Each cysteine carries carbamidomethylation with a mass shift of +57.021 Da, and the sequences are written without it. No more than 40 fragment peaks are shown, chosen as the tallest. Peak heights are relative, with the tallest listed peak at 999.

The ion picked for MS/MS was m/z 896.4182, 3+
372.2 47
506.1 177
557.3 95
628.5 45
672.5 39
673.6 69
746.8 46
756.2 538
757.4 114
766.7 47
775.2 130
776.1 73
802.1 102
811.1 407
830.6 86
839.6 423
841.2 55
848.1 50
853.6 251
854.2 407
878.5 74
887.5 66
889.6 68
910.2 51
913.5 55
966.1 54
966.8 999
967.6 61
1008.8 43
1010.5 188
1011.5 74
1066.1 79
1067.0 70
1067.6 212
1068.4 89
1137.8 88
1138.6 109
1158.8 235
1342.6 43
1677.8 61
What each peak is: no ion series assigned
Proposed sequence: not identified

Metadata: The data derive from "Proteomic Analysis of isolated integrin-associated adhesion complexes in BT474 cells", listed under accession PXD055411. Species of origin: Homo sapiens. Experimental condition: strain: BT474; material: isolated integrin-associated adhesion complexes. Instrument for these spectra: LTQ FT. MS2 resolution: low (0.5 m/z tolerance).